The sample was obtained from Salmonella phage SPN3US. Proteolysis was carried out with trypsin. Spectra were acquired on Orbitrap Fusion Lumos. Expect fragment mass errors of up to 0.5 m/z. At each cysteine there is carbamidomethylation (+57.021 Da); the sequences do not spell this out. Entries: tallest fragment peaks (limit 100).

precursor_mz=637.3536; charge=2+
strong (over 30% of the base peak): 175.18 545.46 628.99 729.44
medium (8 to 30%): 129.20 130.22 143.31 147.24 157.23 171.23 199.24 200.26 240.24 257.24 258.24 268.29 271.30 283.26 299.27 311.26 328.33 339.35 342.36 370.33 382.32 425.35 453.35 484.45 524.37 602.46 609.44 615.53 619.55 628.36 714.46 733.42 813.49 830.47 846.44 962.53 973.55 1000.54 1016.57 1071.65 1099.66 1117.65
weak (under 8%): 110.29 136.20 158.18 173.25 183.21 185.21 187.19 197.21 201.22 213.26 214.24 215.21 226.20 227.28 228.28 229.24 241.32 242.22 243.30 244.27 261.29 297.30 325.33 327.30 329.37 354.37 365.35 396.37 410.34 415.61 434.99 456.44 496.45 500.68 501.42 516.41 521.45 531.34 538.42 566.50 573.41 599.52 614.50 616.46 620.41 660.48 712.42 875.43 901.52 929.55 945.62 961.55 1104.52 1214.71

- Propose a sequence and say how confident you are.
  1. RTGWLDTVAVR	99%

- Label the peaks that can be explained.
  175.18,y(1)
545.46,y(5)
660.48,y(6)
1016.57,y(9)
1117.65,y(10)
258.24,b(2)
501.42,b(4)
614.50,b(5)
729.44,b(6)
830.47,b(7)
929.55,b(8)
1000.54,b(9)
1099.66,b(10)
157.23,y(1)-H2O
257.24,y(2)-NH3
327.30,y(3)-H2O
328.33,y(3)-NH3
240.24,b(2)-H2O
297.30,b(3)-H2O
712.42,b(6)-NH3
813.49,b(7)-NH3
129.20,a(1)
901.52,a(8)
1071.65,a(10)
628.36,prec-H2O^2+

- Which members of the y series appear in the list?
  y1, y5, y6, y9 and y10.

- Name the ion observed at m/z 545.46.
  The peak at m/z 545.46 is assigned to y(5), which represents the last 5 residues (TVAVR), charge 1+.

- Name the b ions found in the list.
  b2, b4, b5, b6, b7, b8, b9 and b10.